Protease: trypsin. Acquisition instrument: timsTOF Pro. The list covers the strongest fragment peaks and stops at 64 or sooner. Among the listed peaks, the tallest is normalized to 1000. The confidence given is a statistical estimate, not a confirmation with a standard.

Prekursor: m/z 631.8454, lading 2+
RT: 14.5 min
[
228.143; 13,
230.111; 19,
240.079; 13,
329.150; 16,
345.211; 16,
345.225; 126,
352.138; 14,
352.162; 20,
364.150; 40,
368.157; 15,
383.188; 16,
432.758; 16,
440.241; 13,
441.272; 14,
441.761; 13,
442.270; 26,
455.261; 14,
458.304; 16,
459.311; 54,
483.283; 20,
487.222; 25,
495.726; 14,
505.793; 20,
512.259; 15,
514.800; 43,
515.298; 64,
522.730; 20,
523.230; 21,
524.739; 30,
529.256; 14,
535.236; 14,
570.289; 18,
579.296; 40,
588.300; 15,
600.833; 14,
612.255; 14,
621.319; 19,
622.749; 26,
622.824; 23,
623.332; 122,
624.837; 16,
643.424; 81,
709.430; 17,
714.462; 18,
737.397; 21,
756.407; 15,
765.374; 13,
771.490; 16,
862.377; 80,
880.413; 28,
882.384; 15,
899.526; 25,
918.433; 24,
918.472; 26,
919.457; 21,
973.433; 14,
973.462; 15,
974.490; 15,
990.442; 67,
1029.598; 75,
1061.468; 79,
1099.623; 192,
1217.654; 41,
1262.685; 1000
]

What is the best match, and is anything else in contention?
- YAEQQK(cam)IAVR [probable, 90%]

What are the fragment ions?
345.225 y3+, 364.150 b3+, 441.761 y7-NH3++, 458.304 y4+, 505.793 y8-H2O++, 514.800 y8++, 623.332 precursor-NH3++, 643.424 y5+, 771.490 y6+, 899.526 y7+, 918.472 b7+, 1099.623 y9+, 1262.685 precursor+

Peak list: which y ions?
y3, y4, y5, y6, y7, y8 and y9.